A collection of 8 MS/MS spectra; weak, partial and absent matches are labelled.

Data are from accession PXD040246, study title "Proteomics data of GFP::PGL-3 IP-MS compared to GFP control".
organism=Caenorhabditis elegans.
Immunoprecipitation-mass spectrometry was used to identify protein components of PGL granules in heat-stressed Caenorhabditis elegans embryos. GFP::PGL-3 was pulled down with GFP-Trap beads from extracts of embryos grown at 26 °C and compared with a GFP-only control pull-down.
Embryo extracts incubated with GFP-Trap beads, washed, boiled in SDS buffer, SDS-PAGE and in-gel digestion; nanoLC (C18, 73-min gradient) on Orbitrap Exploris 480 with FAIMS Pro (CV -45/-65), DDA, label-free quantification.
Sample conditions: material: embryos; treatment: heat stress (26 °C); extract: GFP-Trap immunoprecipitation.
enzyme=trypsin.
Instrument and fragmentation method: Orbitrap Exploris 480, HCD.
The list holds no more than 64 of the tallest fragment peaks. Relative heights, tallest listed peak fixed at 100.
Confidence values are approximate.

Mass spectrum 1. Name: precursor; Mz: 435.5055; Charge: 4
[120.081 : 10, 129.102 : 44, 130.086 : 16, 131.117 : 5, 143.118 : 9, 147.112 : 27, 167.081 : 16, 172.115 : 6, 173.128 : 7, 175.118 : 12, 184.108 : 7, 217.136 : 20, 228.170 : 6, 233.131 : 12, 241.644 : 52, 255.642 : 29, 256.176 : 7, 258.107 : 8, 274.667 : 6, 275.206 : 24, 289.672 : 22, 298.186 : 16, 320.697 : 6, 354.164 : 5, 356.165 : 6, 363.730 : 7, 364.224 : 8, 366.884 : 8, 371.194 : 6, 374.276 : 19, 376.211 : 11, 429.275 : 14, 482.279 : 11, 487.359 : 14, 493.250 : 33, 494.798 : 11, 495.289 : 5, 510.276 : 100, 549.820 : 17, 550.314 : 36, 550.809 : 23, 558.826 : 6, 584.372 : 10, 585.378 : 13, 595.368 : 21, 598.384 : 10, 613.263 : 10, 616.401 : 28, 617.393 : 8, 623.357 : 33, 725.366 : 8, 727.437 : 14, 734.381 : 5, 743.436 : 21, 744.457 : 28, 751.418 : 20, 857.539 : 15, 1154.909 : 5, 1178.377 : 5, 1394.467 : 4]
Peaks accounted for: y1 +K 147.112 | y2 +K 275.206 | y3 +V 374.276 | y4 +I 487.359 | y5 +E 616.401 | y6 +Q 744.457 | y7 +L 857.539 | y7^2 429.275 | y8^2 +M 494.798 | y9^2 +Q 558.826 | y13^3 495.289 | b2 +RV 256.176 | b5 +QS[Dehydrated]G 510.276 | b5^2 255.642 | b6 +I 623.357 | b7 +Q 751.418 | b7^2 376.211 | y1-H2O 129.102 | y1-NH3 130.086 | y5-H2O 598.384 | y6-NH3 727.437 | y6-H2O^2 363.730 | y6-NH3^2 364.224 | y9-H2O^2 549.820 | y9-NH3^2 550.314 | b2-NH3^2 120.081 | b3-NH3^2 184.108 | b5-NH3 493.250 | b7-NH3 734.381 | a5 482.279 | a6 595.368 | VK internal 228.170 | QE internal 258.107 | LQE internal 371.194
Leading candidate: RVQS[Dehydrated]GIQMLQEIVKK [good, 85%]

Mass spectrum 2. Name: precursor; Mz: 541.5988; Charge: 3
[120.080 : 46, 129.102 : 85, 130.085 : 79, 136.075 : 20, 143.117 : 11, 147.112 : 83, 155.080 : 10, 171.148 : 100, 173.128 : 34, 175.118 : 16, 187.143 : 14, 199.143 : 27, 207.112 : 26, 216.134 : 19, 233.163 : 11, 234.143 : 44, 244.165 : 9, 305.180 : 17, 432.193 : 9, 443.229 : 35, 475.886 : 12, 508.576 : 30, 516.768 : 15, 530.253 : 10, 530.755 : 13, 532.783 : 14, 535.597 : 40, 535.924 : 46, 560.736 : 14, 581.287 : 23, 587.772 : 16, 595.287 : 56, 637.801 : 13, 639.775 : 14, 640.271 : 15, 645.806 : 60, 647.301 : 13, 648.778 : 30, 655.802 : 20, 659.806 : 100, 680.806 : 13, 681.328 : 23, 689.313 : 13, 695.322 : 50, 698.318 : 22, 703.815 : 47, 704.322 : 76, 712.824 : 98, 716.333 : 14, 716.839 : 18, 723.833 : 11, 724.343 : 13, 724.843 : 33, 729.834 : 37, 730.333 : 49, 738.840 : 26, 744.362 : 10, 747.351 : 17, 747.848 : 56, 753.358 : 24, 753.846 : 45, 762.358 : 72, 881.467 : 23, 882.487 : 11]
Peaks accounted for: y1 +K 147.112 | y2 +S 234.143 | y3 +A 305.180 | y11^2 655.802 | y12^2 +N 712.824 | y13^2 +V 762.358 | y13^3 508.576 | b2 +VV 199.143 | b10^2 595.287 | b11^2 +E 659.806 | b12^2 +A 695.322 | b13^2 +S 738.840 | y1-H2O 129.102 | y1-NH3 130.085 | y2-H2O 216.134 | y12-H2O^2 703.815 | y13-H2O^2 753.358 | y13-NH3^2 753.846 | b13-H2O^2 729.834 | b13-NH3^2 730.333 | a2 171.148 | precursor-H2O^3 535.597 | precursor-NH3^3 535.924 | imm F 120.080 | y12-H2O^2 iso1 704.322
Leading candidate: VVNHIAQLFEEASK with a calcium ion in place of two protons (+37.947 Da); the site is not settled [good, 90%]

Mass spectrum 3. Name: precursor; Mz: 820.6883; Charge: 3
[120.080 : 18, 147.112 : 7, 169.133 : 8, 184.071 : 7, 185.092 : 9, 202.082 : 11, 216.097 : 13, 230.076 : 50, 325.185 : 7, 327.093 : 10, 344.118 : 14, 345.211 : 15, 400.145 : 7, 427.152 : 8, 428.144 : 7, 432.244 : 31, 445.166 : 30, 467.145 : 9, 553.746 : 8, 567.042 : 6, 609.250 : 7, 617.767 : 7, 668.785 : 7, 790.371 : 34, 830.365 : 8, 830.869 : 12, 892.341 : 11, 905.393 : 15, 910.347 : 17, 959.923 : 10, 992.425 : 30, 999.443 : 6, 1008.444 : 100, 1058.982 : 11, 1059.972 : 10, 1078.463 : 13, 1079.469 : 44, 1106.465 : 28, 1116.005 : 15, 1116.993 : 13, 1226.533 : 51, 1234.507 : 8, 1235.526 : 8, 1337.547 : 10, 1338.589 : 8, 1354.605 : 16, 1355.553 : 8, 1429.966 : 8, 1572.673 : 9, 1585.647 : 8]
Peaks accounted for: nothing assigned
Leading candidate: no peptide assigned

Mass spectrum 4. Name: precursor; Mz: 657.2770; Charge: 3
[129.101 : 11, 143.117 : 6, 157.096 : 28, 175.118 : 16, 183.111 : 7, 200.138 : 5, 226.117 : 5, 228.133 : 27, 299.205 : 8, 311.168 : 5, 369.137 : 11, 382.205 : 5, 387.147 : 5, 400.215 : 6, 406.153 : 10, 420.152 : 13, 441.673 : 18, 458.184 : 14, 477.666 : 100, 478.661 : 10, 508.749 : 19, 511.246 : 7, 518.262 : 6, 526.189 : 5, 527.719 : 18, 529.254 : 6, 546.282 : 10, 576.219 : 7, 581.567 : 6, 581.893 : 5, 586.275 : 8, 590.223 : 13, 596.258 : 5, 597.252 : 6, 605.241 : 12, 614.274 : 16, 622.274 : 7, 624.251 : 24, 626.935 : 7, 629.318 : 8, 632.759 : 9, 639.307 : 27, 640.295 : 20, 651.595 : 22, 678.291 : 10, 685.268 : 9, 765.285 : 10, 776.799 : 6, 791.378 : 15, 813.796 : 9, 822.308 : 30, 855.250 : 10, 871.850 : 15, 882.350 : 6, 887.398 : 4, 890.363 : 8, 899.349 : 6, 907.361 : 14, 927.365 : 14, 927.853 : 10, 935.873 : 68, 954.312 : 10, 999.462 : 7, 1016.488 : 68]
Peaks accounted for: y1 +R 175.118 | y4 +QSQ 518.262 | y5 +C[Carbamidomethyl] 678.291 | y6 +L 791.378 | y8 +PQ 1016.488 | y8^2 508.749 | y11^2 +AED[Cation:Ca] 685.268 | y12^2 +C[Carbamidomethyl] 765.285 | y13^2 +N 822.308 | y14^2 +V 871.850 | y14^3 581.567 | y15^2 +A 907.361 | y15^3 605.241 | y16^2 +G 935.873 | y16^3 624.251 | b2 +VG 157.096 | b3 +A 228.133 | b9 954.312 | y8-NH3 999.462 | y9-H2O^2 576.219 | y13-NH3^2 813.796 | y16-NH3^2 927.365 | a2 129.101 | a3 200.138 | precursor-NH3^3 651.595 | PQ internal 226.117
Leading candidate: VGAVNC[Carbamidomethyl]AEDPQLC[Carbamidomethyl]QSQR with a calcium ion in place of two protons (+37.947 Da) (unlocalised) [good, 90%]

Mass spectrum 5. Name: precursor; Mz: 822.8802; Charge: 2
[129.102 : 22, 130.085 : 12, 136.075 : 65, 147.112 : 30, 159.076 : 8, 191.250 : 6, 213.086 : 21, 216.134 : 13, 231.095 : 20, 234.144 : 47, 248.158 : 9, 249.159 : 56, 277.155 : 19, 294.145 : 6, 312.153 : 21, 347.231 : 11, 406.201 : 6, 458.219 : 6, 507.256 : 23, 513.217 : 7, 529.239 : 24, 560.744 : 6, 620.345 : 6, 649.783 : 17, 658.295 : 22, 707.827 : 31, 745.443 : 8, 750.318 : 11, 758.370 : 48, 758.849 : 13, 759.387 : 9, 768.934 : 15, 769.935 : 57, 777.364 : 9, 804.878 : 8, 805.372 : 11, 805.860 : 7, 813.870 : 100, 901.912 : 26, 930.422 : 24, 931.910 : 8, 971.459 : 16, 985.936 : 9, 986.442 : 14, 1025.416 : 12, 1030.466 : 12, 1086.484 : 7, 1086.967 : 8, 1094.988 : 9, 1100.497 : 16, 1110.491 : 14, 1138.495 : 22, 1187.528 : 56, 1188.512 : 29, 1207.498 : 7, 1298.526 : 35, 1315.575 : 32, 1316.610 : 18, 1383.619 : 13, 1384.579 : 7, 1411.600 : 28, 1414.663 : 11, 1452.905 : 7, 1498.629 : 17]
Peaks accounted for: y1 +K 147.112 | y2 +S 234.144 | y3 +L 347.231 | y4 +C[Carbamidomethyl] 507.256 | y5 +I 620.345 | y9 1100.497 | y10 +S 1187.528 | y11 +Q 1315.575 | y11^2 658.295 | y12 +V 1414.663 | y12^2 707.827 | y13^2 +T 758.370 | b2 +ET 231.095 | b4 +VQ 458.219 | b9 1025.416 | b10 +I 1138.495 | b11 +C[Carbamidomethyl] 1298.526 | b12 +L 1411.600 | b13 +S 1498.629 | y1-H2O 129.102 | y1-NH3 130.085 | y2-H2O 216.134 | y11-NH3^2 649.783 | b2-H2O 213.086 | b3-H2O 312.153 | a10 1110.491 | a12 1383.619 | precursor-H2O^2 813.870
Leading candidate: ETVQSESNQIC[Carbamidomethyl]LSK plus a sodium ion in place of a proton (+21.982 Da), site not determined [good, 90%]

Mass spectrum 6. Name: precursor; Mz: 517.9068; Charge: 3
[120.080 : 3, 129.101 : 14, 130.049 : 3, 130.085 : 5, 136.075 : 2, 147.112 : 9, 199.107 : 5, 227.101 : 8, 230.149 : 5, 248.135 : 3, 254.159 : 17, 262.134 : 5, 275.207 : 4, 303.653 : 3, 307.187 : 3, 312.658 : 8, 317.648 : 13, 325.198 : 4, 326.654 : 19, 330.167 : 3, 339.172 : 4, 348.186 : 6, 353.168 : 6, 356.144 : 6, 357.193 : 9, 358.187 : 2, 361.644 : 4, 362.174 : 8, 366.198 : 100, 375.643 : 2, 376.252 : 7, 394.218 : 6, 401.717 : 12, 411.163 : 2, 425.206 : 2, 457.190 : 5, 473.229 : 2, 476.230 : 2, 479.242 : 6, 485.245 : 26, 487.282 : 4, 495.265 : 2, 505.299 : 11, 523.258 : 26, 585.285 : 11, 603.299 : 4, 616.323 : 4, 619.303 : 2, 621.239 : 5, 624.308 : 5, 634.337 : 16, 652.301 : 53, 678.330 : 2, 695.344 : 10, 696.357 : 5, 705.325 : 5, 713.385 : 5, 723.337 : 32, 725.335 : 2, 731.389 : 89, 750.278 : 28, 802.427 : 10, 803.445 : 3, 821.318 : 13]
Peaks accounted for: y1 +K 147.112 | y2 +K 275.207 | y3 +T 376.252 | y4 +E 505.299 | y5 +E 634.337 | y6 +P 731.389 | y6^2 366.198 | y7 +A 802.427 | y7^2 401.717 | b2 +RP 254.159 | b3 +A 325.198 | b5 +S[Phospho]E 621.239 | b6 +E 750.278 | b6^2 375.643 | b7 +A 821.318 | b7^2 411.163 | y1-H2O 129.101 | y1-NH3 130.085 | y4-H2O 487.282 | y5-H2O 616.323 | y6-H2O 713.385 | y6-H2O^2 357.193 | b3-H2O 307.187 | b4-H3PO4 394.218 | b5-H3PO4 523.258 | b5-H3PO4^2 262.134 | b6-H3PO4 652.301 | b6-H3PO4^2 326.654 | b7-H3PO4 723.337 | b7-H3PO4^2 362.174 | precursor-H3PO4^3 485.245 | PE-CO internal 199.107 | PE internal 227.101 | TK internal 230.149 | PEE internal 356.144 | PEET internal 457.190 | PEETK internal 585.285
Leading candidate: RPAS[Phospho]EEAPEETKK [firm, 98%]

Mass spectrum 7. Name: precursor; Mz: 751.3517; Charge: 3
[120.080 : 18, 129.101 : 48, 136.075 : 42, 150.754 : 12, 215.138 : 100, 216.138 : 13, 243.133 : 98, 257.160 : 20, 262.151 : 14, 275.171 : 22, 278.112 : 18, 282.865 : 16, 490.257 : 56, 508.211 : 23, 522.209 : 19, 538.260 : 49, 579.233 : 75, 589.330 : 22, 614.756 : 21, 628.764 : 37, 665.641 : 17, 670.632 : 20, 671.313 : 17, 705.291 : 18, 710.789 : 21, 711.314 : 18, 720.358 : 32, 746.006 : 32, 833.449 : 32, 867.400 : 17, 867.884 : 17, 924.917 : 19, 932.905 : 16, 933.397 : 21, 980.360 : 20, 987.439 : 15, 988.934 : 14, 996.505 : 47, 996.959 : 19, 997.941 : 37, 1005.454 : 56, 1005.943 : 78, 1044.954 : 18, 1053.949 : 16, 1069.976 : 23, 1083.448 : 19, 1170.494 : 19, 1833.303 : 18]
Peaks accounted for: nothing assigned
Leading candidate: none found

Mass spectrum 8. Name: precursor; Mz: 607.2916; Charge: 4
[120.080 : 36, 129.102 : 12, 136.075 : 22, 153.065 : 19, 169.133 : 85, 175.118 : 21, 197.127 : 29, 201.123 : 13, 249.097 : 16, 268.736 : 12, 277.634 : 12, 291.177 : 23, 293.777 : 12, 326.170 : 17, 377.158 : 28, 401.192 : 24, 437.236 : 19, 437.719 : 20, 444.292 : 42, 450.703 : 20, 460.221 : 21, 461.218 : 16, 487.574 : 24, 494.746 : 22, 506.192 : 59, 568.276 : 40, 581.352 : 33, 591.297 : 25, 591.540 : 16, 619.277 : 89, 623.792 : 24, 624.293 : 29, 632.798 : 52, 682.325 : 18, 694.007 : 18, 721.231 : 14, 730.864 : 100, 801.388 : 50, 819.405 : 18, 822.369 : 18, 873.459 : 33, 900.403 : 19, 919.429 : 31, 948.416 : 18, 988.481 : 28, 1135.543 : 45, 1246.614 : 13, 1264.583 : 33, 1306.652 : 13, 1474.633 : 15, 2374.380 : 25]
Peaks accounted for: y1 +R 175.118 | y4 +GLV 444.292 | y5 +H 581.352 | y5^2 291.177 | y7 +YE 873.459 | y7^2 437.236 | y8 +D 988.481 | y8^2 494.746 | y9 +F 1135.543 | y9^2 568.276 | y10 +E 1264.583 | y10^2 632.798 | y11^2 +V 682.325 | y12^2 +P 730.864 | y12^3 487.574 | b2 +[Glu->pyro-Glu]-EH 249.097 | b3 +Q 377.158 | b4 +E 506.192 | b5 +L 619.277 | b7 +LS 819.405 | y10-H2O^2 623.792 | y10-NH3^2 624.293 | b7-H2O 801.388 | b7-H2O^2 401.192 | b8-H2O 948.416 | PV-CO internal 169.133 | PV internal 197.127 | LS internal 201.123 | PVE internal 326.170 | imm F 120.080 | imm Y 136.075
Leading candidate: [Glu->pyro-Glu]-EHQELLSM[Oxidation]PVEFDYEHGLVR [fair, 65%]